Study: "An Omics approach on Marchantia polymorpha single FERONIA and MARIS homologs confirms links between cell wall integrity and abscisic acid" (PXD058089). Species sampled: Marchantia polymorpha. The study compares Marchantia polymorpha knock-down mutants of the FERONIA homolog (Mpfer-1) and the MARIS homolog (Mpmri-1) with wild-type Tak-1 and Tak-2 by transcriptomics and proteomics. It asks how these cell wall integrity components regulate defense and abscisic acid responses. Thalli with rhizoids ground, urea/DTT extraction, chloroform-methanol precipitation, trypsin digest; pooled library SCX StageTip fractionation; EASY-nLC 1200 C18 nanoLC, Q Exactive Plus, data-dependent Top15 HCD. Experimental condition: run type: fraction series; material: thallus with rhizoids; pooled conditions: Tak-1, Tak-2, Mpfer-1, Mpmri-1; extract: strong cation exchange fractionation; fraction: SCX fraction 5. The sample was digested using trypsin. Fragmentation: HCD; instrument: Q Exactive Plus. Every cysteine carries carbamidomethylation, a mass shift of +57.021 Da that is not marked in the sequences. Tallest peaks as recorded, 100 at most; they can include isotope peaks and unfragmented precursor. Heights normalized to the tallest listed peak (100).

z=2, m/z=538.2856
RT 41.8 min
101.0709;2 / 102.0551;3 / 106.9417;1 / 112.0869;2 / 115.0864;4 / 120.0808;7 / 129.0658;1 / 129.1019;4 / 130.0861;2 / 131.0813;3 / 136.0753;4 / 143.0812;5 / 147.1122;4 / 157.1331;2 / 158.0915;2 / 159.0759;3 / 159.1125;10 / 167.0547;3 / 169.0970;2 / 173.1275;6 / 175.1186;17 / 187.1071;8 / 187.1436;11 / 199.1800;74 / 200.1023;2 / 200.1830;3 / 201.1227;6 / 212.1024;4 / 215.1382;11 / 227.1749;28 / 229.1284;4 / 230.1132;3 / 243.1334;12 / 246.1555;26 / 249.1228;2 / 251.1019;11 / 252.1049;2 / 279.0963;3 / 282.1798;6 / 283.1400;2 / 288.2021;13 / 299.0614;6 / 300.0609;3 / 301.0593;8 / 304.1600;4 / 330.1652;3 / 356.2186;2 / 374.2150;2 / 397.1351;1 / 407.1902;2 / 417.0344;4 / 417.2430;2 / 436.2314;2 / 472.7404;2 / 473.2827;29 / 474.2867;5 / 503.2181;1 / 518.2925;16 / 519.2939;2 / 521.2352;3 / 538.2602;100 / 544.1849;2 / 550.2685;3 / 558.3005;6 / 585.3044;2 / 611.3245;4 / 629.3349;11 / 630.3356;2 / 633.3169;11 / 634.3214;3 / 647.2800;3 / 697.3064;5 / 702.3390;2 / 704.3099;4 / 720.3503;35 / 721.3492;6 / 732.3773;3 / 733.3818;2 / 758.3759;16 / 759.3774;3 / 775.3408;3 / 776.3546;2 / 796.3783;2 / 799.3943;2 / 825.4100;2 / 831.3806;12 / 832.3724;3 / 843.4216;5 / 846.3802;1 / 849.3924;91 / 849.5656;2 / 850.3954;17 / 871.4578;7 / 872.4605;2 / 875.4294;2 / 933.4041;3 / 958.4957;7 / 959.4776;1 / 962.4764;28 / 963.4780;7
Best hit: ILESDTEIR
Reliability: secure
Mods: none; Precursor error: +0.9 ppm; Backbone bonds with an ion: 8 of 8
Fragment annotation: 849.3924: y7, 199.1800: a2, 720.3503: y6, 227.1749: b2, 962.4764: y8, 175.1186: y1, 850.3954: y7 M+1, 518.2925: y4, 288.2021: y2, 831.3806: y7-H2O, 243.1334: internal LE, 215.1382: internal LE-CO, 633.3169: y5, 963.4780: y8 M+1, 721.3492: y6 M+1, 102.0551: Imm-E, 200.1830: a2 M+1, 832.3724: y7-NH3, 634.3214: y5 M+1, 330.1652: internal LES, 519.2939: y4 M+1, 158.0915: y1-NH3, 472.7404: y8-H2O++, 112.0869: Imm-R-NH3, 417.2430: y3, 702.3390: y6-H2O, 356.2186: b3